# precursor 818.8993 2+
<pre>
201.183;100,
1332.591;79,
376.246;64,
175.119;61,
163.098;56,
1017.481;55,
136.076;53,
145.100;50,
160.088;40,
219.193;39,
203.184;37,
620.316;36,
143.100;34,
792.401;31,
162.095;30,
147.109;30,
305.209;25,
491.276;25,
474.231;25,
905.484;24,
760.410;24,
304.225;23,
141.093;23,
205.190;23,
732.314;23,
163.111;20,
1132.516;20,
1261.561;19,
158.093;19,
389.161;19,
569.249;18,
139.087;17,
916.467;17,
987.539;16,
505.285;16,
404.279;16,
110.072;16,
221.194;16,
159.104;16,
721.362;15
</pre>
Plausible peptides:
- (+304.21)-AEDTAIYYC(+57.02)AR, probability 0.99
Chemical formula: C64[13C]7H109N18[15N]O23S; Theoretical neutral mass: 1635.7870 Da; Neutral mass: 1635.784 Da; Order not fixed by the main ion series: Y8-A10
Fragment assignments:
175.119,y1
569.249,y4
732.314,y5
1017.481,y8
1132.516,y9
1261.561,y10
376.246,b1
505.285,b2
620.316,b3
721.362,b4
792.401,b5
905.484,b6
158.093,y1-NH3
389.161,y3-NH3
136.076,imm(Y)

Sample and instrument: The biological material was derived from Homo sapiens. Recorded for this sample: material: uterosacral ligament connective tissue. Protease used: trypsin. Acquired on Q Exactive.